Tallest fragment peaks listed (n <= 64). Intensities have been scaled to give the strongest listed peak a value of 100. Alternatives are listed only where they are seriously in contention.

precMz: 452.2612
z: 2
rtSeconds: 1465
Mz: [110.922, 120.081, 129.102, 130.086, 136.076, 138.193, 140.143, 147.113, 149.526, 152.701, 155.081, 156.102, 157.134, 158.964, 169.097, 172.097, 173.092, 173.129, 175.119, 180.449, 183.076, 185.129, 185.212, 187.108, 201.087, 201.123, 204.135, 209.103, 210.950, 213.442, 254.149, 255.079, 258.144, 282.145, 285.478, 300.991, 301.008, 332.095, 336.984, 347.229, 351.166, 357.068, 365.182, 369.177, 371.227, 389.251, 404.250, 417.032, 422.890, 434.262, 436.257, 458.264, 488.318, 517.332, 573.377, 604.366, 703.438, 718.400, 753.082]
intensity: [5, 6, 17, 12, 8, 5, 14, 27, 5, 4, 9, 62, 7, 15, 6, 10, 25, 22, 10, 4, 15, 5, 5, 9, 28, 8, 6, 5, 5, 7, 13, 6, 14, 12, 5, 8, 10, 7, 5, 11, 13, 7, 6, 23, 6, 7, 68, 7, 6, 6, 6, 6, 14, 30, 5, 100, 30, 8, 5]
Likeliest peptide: EAVSLGK[+72.0211]K (0.90)
Modifications: lactylation on K7
Molecular formula: C39H70N10O14
Precursor mass error: +0.6 ppm
Share of listed intensity explained: 57%
Bond coverage: 6 of 7
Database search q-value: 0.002
Neutral mass: 902.508 Da
Order not fixed by the main ion series: E1-A2
Fragment assignments: y1-H2O at 129.10, y1-NH3 at 130.09, y1 at 147.11, int VS-H2O at 169.10, a2 at 173.09, int SL-CO at 173.13, b2-H2O at 183.08, int VS at 187.11, b2 at 201.09, int SL at 201.12, int GK[+72.0211] at 258.14, b3-H2O at 282.15, y2 at 347.23, b4-H2O at 369.18, int LGK[+72.0211] at 371.23, y3 at 404.25, y4 at 517.33, y5 at 604.37, y6 at 703.44

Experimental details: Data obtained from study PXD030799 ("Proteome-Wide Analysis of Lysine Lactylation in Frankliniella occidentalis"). The sample is from Frankliniella sp. BIOUG14947-G11. Sample details: material: whole insect; extract: anti-lactyllysine immunoaffinity enrichment. Proteins were proteolysed with trypsin. Spectra from Q Exactive HF, fragmentation method HCD.